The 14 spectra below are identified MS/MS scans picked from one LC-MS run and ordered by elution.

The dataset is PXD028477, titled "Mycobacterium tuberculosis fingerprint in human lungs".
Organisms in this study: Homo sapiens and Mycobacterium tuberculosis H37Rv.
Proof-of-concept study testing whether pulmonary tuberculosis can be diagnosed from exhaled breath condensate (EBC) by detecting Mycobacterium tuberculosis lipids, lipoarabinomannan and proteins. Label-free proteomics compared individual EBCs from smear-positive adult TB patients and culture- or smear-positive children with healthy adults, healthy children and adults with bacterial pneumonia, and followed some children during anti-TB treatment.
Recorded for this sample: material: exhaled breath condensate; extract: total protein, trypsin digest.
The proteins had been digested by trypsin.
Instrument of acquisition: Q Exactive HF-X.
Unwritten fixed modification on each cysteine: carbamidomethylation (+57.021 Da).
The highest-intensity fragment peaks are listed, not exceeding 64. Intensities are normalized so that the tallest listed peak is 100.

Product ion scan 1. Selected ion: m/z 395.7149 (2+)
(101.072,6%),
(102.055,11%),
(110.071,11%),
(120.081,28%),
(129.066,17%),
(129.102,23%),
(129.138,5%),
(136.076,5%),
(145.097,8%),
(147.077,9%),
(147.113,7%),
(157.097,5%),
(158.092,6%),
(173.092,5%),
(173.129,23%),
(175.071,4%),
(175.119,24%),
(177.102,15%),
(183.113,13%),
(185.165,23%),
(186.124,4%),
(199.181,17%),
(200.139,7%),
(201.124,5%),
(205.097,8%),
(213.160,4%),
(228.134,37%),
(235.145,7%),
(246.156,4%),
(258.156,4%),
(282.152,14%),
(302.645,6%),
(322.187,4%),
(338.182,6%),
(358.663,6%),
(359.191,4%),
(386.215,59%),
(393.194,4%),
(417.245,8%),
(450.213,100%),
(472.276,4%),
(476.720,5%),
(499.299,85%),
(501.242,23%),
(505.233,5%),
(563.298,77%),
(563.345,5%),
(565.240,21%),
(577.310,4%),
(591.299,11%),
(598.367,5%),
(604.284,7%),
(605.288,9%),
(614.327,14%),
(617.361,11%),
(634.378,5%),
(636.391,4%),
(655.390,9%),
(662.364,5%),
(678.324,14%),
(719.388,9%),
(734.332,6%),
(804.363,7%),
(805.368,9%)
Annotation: 175.12 is y1 +R; 246.16 is y2 +A; 393.19 is y3 +M[Oxidation]; 450.21 is y4 +G; 563.30 is y5 +I; 282.15 is y5 2+; 662.36 is y6 +V; 719.39 is y7 +G; 129.07 is b2 +AG; 228.13 is b3 +V; 158.09 is y1-NH3; 386.22 is y4-CH4SO; 499.30 is y5-CH4SO; 598.37 is y6-CH4SO; 655.39 is y7-CH4SO; 101.07 is a2; 200.14 is a3
Candidate peptides:
1. AGVIGM[Oxidation]AR (prob. 0.99)
Share of listed intensity explained: 52%
Source protein: 3-oxoacyl-[acyl-carrier-protein] reductase MabA (mabA, P9WGT3)
Position in protein: 158-165
Organism: Mycobacterium tuberculosis

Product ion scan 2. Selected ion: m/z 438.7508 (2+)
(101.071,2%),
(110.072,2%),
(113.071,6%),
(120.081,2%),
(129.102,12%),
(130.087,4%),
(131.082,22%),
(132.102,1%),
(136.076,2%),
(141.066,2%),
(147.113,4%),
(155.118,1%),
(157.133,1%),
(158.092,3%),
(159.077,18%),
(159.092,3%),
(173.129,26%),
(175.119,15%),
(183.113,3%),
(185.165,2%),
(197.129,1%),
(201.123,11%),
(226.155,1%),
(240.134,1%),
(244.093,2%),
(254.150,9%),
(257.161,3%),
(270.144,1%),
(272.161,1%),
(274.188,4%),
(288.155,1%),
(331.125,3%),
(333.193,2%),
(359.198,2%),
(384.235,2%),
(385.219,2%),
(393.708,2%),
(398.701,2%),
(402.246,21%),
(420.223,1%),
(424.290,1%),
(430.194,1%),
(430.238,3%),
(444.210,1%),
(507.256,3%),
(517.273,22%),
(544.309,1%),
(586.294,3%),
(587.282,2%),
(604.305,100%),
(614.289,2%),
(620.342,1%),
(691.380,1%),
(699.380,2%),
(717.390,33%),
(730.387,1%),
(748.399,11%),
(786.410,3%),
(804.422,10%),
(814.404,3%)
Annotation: 147.11 is y1 +K; 333.19 is y2 +W; 420.22 is y3 +S; 507.26 is y4 +S; 620.34 is y5 +I; 691.38 is y6 +A; 748.40 is y7 +G; 257.16 is b3 +KGA; 544.31 is b6 +ISS; 730.39 is b7 +W; 129.10 is y1-H2O; 130.09 is y1-NH3; 240.13 is b3-NH3; 430.24 is precursor-NH3 2+; 159.09 is imm. W
Candidate peptides:
1. KGAISSWK (prob. 0.90)
Share of listed intensity explained: 12%
Source protein: 2-methylcitrate dehydratase (prpD, O06582)
Position in protein: 233-240
Organism: Mycobacterium tuberculosis

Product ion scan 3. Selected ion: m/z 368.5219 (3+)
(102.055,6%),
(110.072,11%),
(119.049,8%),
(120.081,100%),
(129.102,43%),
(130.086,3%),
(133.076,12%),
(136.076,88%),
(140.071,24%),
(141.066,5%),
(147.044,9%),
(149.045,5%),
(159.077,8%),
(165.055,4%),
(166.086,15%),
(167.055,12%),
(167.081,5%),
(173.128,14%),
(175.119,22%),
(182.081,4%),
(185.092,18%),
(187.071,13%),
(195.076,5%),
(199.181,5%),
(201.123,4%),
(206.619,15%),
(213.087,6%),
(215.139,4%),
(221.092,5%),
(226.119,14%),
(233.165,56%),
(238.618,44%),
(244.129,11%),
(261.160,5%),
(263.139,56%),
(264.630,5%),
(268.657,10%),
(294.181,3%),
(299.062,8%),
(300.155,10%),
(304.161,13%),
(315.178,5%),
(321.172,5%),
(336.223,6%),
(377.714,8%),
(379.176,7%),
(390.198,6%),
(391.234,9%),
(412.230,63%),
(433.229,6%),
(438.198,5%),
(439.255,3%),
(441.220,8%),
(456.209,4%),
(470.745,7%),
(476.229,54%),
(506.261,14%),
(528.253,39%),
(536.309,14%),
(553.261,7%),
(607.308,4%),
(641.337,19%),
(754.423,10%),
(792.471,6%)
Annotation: 175.12 is y1 +R; 304.16 is y2 +E; 441.22 is y3 +H; 528.25 is y4 +S; 264.63 is y4 2+; 641.34 is y5 +I; 321.17 is y5 2+; 754.42 is y6 +L; 377.71 is y6 2+; 470.75 is y8 2+ +GE; 221.09 is b2 +YG; 433.23 is y7-H2O 2+; 300.16 is int GEL; 102.06 is imm. E; 110.07 is imm. H; 136.08 is imm. Y
Candidate peptides:
1. YGELISHER (prob. 0.99)
Share of listed intensity explained: 26%
Source protein: Uncharacterized glycosyl hydrolase Rv3401 (Rv3401, P9WN13)
Position in protein: 104-112
Organism: Mycobacterium tuberculosis

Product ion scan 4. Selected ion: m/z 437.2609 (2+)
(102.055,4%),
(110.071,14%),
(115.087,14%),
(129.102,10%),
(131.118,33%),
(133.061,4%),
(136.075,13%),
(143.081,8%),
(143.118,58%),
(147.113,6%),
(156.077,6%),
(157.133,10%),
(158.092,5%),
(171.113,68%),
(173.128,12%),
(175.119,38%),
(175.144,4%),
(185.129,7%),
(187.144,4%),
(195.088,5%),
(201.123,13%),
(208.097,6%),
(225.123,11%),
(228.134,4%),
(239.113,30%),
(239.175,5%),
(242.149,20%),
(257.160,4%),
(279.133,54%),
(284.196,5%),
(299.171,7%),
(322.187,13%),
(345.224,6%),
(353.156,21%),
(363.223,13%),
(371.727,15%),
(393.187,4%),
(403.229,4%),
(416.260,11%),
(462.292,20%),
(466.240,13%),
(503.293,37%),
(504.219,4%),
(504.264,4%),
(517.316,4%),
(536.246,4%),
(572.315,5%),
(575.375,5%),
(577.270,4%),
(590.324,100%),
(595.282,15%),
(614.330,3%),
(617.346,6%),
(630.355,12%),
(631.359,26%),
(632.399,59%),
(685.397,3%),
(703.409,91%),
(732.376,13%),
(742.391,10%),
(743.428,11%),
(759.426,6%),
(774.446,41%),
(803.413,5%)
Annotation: 175.12 is y1 +R; 345.22 is y3 +AV; 416.26 is y4 +A; 503.29 is y5 +S; 590.32 is y6 +S; 703.41 is y7 +L; 774.45 is y8 +A; 171.11 is b2 +VA; 284.20 is b3 +L; 158.09 is y1-NH3; 257.16 is y2-NH3; 572.32 is y6-H2O; 685.40 is y7-H2O; 143.12 is a2; 115.09 is int AA-CO; 143.08 is int AA; 157.13 is int AL-CO; 173.13 is int LS-CO; 185.13 is int AL; 201.12 is int LS; 242.15 is int AAV
Candidate peptides:
1. VALSSAAVR (prob. 0.99)
Share of listed intensity explained: 52%
Source protein: Probable oxidoreductase EphD (ephD, P9WGS3)
Position in protein: 184-192
Organism: Mycobacterium tuberculosis

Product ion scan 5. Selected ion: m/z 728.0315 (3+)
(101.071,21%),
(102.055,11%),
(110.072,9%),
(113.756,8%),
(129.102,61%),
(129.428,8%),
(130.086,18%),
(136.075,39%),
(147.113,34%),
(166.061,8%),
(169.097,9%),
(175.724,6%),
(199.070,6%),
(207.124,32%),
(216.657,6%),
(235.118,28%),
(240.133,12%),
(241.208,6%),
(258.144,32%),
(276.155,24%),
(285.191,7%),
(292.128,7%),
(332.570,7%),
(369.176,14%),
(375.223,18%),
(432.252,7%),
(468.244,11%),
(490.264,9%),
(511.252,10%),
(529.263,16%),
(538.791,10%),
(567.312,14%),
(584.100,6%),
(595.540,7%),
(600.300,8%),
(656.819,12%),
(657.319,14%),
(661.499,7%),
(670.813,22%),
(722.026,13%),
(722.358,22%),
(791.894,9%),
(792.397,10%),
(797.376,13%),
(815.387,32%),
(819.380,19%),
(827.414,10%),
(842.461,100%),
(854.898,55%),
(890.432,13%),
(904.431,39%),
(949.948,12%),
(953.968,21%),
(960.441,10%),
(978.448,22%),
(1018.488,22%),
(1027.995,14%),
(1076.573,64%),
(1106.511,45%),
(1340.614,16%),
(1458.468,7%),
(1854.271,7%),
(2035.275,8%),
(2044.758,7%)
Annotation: 147.11 is y1 +K; 276.16 is y2 +E; 375.22 is y3 +V; 842.46 is y8; 490.26 is y9 2+ +H; 1076.57 is y10 +P; 538.79 is y10 2+; 791.89 is y15 2+; 827.41 is y16 2+ +A; 285.19 is b3 +KGV; 529.26 is b5 +ED; 600.30 is b6 +A; 657.32 is b7 +G; 815.39 is b9 +GT; 978.45 is b10 +Y; 1106.51 is b11 +Q; 1340.61 is b13 +PH; 670.81 is b13 2+; 819.38 is b16 2+ +PAE; 854.90 is b17 2+ +A; 904.43 is b18 2+ +V; 953.97 is b19 2+ +V; 1018.49 is b20 2+ +E; 129.10 is y1-H2O; 130.09 is y1-NH3; 258.14 is y2-H2O; 169.10 is b2-NH3; 511.25 is b5-H2O; 797.38 is b9-H2O; 960.44 is b10-H2O; 722.03 is precursor-H2O 3+; 722.36 is precursor-NH3 3+; 207.12 is int PH-CO; 235.12 is int PH; 292.13 is int YQ; 369.18 is int PAEA; 468.24 is int PAEAV; 567.31 is int PAEAVV; 101.07 is imm. Q; 102.06 is imm. E; 110.07 is imm. H; 136.08 is imm. Y; 792.40 is y15 2+ iso1
Candidate peptides:
1. KGVEDAGGTYQPHPAEAVVEK (prob. 0.99)
Share of listed intensity explained: 85%
Source protein: Probable fatty oxidation protein FadB (fadB, O53872)
Position in protein: 569-589
Organism: Mycobacterium tuberculosis

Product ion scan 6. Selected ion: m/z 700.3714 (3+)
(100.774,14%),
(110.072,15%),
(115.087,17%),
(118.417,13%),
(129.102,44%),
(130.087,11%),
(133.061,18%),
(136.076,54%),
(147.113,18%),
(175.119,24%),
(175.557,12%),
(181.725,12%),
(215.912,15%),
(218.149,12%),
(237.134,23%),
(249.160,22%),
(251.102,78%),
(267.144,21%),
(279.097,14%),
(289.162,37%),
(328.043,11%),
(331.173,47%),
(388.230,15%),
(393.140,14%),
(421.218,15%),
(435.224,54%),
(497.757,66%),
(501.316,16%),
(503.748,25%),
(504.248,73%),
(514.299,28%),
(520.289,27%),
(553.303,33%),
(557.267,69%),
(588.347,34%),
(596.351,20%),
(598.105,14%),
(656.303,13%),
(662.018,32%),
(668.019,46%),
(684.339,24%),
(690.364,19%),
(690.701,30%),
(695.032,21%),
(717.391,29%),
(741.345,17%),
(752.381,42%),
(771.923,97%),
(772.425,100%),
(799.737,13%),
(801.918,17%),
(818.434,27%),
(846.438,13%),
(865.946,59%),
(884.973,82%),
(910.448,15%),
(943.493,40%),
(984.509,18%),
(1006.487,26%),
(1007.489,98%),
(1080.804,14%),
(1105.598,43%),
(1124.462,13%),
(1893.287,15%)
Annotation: 596.35 is y5; 1105.60 is y10; 553.30 is y10 2+; 771.92 is y14 2+; 884.97 is y16 2+ +PE; 331.17 is b3 +SSR; 557.27 is b5 +PE; 741.35 is b7 +PS; 497.76 is b9 2+ +PR; 752.38 is b14 2+; 801.92 is b15 2+ +V; 865.95 is b16 2+ +Q; 772.43 is y14 2+ iso1
Candidate peptides:
1. SSRPEPSPRPPSVEVQPRP (prob. 0.90)
Share of listed intensity explained: 35%
Source protein: Cell wall synthesis protein CwsA (cwsA, P9WJF2)
Position in protein: 127-145
Organism: Mycobacterium tuberculosis

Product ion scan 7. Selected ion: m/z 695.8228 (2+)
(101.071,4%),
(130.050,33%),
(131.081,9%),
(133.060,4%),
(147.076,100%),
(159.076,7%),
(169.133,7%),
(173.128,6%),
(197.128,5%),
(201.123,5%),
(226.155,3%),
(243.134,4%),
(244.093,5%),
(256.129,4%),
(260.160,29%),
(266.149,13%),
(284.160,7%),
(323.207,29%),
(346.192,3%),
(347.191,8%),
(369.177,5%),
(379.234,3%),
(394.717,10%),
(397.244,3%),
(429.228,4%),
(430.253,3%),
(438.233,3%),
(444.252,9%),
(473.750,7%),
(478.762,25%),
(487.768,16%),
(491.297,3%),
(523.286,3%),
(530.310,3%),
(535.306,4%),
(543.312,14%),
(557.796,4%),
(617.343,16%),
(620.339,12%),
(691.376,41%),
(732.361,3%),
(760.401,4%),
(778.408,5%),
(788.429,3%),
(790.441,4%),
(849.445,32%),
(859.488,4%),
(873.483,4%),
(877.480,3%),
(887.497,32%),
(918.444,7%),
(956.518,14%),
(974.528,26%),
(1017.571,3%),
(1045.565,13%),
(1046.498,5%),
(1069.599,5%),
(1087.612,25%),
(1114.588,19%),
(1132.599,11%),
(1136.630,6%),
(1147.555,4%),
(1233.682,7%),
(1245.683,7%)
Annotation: 530.31 is y5; 617.34 is y6 +S; 732.36 is y7 +D; 918.44 is y8 +W; 1046.50 is y10 +GA; 1147.56 is y11 +T; 244.09 is b2 +DQ; 101.07 is imm. Q
Candidate peptides:
1. DQTGAWDSVGQAR (prob. 0.90)
Share of listed intensity explained: 7%
Source protein: SRPBCC family protein (Rv1060, O53408)
Position in protein: 48-60
Organism: Mycobacterium tuberculosis

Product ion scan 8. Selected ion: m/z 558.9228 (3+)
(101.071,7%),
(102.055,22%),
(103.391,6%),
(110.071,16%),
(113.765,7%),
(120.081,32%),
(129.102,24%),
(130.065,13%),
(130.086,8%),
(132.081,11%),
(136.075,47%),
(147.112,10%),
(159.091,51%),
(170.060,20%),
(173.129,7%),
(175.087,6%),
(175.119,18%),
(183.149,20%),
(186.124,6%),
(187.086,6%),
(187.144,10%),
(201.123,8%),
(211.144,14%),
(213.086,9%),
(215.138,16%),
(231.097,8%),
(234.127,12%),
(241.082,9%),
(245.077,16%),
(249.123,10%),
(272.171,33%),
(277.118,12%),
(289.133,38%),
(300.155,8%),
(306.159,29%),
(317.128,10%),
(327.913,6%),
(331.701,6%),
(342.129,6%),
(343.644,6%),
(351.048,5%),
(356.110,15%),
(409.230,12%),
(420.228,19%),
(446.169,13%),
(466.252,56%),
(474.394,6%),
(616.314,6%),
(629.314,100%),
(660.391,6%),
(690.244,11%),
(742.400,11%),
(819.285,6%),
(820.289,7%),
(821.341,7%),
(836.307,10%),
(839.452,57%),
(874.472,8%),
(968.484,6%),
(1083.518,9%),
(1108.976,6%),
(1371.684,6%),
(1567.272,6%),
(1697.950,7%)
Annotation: 175.12 is y1 +R; 272.17 is y2 +P; 409.23 is y3 +H; 466.25 is y4 +G; 629.31 is y5 +Y; 742.40 is y6 +I; 839.45 is y7 +P; 420.23 is y7 2+; 968.48 is y8 +E; 1083.52 is y9 +D; 836.31 is b6; 306.16 is a2; 183.15 is int PI-CO; 211.14 is int PI; 245.08 is int ED; 249.12 is int FE-CO; 277.12 is int FE; 342.13 is int DEP; 102.06 is imm. E; 110.07 is imm. H; 120.08 is imm. F; 136.08 is imm. Y; 159.09 is imm. W
Candidate peptides:
1. WFEEDEPIYGHPR (prob. 0.99)
Share of listed intensity explained: 61%
Source protein: Conserved protein (Rv1056, O53404)
Position in protein: 115-127
Organism: Mycobacterium tuberculosis

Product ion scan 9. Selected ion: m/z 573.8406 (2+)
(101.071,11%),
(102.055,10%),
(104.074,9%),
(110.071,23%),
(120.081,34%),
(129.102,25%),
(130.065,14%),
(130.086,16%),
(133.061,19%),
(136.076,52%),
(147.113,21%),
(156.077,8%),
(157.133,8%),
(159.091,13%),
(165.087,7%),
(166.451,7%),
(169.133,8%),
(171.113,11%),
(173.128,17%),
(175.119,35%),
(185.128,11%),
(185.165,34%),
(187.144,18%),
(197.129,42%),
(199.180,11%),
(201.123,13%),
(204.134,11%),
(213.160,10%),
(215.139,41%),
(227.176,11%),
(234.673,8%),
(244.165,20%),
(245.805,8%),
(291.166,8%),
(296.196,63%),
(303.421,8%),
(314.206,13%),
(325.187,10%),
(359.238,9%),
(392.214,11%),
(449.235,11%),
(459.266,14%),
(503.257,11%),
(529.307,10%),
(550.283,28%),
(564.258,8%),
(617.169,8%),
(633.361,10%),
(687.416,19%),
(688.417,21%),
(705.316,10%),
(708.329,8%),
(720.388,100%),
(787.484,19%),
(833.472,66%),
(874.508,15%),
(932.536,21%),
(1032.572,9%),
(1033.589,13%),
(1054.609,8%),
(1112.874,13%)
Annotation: 147.11 is y1 +K; 204.13 is y2 +G; 291.17 is y3 +S; 392.21 is y4 +T; 449.24 is y5 +G; 550.28 is y6 +T; 720.39 is y8 +GI; 833.47 is y9 +I; 932.54 is y10 +V; 1033.59 is y11 +T; 215.14 is b2 +LT; 314.21 is b3 +V; 129.10 is y1-H2O; 130.09 is y1-NH3; 197.13 is b2-H2O; 296.20 is b3-H2O; 187.14 is a2; 171.11 is int IG; 173.13 is int TV-CO; 185.17 is int VI-CO; 201.12 is int TV; 213.16 is int VI
Candidate peptides:
1. LTVIGITGTSGK (prob. 0.99)
Share of listed intensity explained: 53%
Source protein: UDP-N-acetylmuramoyl-L-alanyl-D-glutamate--2,6-diaminopimelate ligase (murE, P9WJL3)
Position in protein: 146-157
Organism: Mycobacterium tuberculosis

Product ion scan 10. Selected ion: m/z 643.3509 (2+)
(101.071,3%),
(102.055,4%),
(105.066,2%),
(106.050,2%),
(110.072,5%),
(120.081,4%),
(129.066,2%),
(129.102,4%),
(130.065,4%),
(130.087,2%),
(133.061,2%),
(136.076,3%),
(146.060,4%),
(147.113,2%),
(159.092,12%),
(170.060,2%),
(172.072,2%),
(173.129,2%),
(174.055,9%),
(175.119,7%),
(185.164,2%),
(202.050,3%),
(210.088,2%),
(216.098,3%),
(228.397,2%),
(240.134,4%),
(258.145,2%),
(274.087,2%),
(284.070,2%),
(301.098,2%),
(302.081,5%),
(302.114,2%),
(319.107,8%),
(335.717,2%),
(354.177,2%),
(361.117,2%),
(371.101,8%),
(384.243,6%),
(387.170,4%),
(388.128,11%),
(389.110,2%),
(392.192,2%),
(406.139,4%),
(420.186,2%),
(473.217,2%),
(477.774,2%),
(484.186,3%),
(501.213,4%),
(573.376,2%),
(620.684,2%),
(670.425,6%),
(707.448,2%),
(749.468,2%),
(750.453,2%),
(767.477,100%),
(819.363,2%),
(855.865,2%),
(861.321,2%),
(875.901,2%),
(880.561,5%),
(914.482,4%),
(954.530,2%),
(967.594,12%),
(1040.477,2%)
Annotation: 175.12 is y1 +R; 573.38 is y5; 670.43 is y6 +P; 335.72 is y6 2+; 767.48 is y7 +P; 384.24 is y7 2+; 880.56 is y8 +I; 967.59 is y9 +S; 172.07 is b2 +NG; 319.11 is b3 +M[Oxidation]; 406.14 is b4 +S; 749.47 is y7-H2O; 750.45 is y7-NH3; 301.10 is b3-H2O; 302.08 is b3-NH3; 388.13 is b4-H2O; 389.11 is b4-NH3; 501.21 is b5-H2O
Candidate peptides:
1. NGM[Oxidation]SIPPALTLR (prob. 0.99)
Share of listed intensity explained: 57%
Source protein: Putative L-lactate dehydrogenase (lldD, P9WND5)
Position in protein: 202-213
Organism: Mycobacterium tuberculosis

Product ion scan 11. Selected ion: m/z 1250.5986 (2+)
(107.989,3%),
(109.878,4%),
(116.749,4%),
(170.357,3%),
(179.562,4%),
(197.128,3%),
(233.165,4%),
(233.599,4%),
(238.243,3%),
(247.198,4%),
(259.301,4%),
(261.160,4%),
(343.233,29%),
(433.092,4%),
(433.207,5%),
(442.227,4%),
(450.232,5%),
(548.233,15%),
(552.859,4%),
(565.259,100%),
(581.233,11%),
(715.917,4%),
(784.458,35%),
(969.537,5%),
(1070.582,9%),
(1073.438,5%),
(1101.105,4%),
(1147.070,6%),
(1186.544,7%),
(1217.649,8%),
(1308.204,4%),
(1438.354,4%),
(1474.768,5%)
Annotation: 343.23 is y3 +PVK; 784.46 is y8; 969.54 is y10 +GQ; 1070.58 is y11 +T; 1217.65 is y12 +F; 1474.77 is y14 +EQ; 261.16 is b2 +FL; 233.17 is a2; 442.23 is int PGSTV
Candidate peptides:
1. FLSQNM[Oxidation]M[Oxidation]AAEQFTGQPGSTVPVK (prob. 0.90)
Share of listed intensity explained: 33%
Source protein: ATP synthase subunit beta (atpD, P9WPU5)
Position in protein: 422-444
Organism: Mycobacterium tuberculosis

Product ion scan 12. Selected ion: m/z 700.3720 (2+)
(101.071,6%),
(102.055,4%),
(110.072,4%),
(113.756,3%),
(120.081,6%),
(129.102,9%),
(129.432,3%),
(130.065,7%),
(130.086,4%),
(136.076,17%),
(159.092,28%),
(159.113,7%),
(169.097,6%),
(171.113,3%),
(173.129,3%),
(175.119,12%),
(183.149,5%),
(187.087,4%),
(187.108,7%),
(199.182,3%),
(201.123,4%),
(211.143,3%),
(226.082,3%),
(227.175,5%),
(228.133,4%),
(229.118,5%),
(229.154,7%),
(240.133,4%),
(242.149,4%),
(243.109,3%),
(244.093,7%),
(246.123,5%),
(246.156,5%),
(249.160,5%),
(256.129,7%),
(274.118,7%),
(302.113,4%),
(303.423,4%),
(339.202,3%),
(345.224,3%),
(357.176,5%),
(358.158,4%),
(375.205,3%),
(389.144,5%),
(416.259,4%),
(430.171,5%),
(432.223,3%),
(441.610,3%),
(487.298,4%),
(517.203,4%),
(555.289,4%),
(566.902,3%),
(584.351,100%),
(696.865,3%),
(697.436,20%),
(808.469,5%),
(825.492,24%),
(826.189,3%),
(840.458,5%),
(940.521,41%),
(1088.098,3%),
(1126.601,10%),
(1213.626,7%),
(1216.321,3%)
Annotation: 175.12 is y1 +R; 246.16 is y2 +A; 345.22 is y3 +V; 416.26 is y4 +A; 487.30 is y5 +A; 584.35 is y6 +P; 697.44 is y7 +L; 825.49 is y8 +Q; 940.52 is y9 +D; 1126.60 is y10 +W; 1213.63 is y11 +S; 187.11 is b2 +VS; 808.47 is y8-NH3; 555.29 is y10-NH3 2+; 169.10 is b2-H2O; 256.13 is b3-H2O; 159.11 is a2; 171.11 is int AV; 183.15 is int LP-CO; 211.14 is int LP; 240.13 is int PAA; 242.15 is int QL; 244.09 is int DQ; 246.12 is int SW-CO; 274.12 is int SW; 302.11 is int WD; 339.20 is int QLP; 357.18 is int DQL; 389.14 is int SWD; 430.17 is int WDQ; 517.20 is int SWDQ; 101.07 is imm. Q; 159.09 is imm. W
Candidate peptides:
1. VSSWDQLPAAVAR (prob. 0.99)
Share of listed intensity explained: 72%
Source protein: D-alanine--D-alanine ligase (ddl, P9WP31)
Position in protein: 207-219
Organism: Mycobacterium tuberculosis

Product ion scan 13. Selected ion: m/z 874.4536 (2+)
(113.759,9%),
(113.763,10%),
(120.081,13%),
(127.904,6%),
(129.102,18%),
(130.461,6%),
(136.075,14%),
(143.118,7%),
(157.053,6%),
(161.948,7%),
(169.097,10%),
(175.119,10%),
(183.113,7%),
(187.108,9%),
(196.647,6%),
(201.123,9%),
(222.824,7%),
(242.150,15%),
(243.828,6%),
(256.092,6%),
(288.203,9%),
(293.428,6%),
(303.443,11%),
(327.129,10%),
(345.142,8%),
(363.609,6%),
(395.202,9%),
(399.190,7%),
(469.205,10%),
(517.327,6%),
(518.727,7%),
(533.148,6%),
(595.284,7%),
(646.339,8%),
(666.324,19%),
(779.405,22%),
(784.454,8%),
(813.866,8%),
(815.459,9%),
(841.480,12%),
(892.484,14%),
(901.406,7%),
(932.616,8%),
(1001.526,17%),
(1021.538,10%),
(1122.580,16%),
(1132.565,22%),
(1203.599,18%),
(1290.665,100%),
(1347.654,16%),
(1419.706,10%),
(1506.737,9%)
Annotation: 175.12 is y1 +R; 395.20 is y3 +GY; 595.28 is y5 +EA; 666.32 is y6 +A; 779.41 is y7 +L; 892.48 is y8 +I; 1021.54 is y9 +E; 1122.58 is y10 +T; 1290.67 is y12 +PA; 1419.71 is y13 +E; 1506.74 is y14 +S; 242.15 is b3 +GAL; 169.10 is int PA; 183.11 is int LS-H2O; 201.12 is int LS; 399.19 is int EPAT; 136.08 is imm. Y
Candidate peptides:
1. GALSEPATEILAEAGYR (prob. 0.90)
Share of listed intensity explained: 46%
Source protein: ATP phosphoribosyltransferase (hisG, P9WMN1)
Position in protein: 10-26
Organism: Mycobacterium tuberculosis

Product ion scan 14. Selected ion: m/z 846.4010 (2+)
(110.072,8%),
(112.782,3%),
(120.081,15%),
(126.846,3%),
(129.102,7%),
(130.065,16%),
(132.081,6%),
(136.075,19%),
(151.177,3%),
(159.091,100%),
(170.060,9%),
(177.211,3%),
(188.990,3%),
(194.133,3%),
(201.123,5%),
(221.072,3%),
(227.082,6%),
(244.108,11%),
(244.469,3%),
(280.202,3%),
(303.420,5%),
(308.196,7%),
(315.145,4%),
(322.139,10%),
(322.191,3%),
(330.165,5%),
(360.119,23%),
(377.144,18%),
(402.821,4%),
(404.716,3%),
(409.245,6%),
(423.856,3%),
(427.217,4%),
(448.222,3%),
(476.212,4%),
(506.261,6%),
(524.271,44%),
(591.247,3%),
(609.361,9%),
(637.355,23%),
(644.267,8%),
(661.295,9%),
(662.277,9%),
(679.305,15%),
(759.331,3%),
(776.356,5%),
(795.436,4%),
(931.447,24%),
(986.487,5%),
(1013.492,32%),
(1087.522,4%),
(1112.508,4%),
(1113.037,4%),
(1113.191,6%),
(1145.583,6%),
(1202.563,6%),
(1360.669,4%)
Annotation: 377.14 is y3 +WGD; 1013.49 is y9; 322.14 is b3 +TGY; 679.31 is b7; 776.36 is b8 +P; 986.49 is b10 +PI; 1202.56 is b12 +TD; 476.21 is b5-H2O; 661.30 is b7-H2O; 662.28 is b7-NH3; 759.33 is b8-NH3; 244.11 is int WG; 308.20 is int PPI; 330.17 is int ITD; 409.25 is int PPIT; 427.22 is int PITD; 524.27 is int PPITD; 637.36 is int PPITDI; 136.08 is imm. Y; 159.09 is imm. W
Candidate peptides:
1. TGYATNAPPITDIWGD (prob. 0.90)
Share of listed intensity explained: 60%
Source protein: Phosphatidylinositol-3-phosphatase (sapM, O53361)
Position in protein: 284-299
Organism: Mycobacterium tuberculosis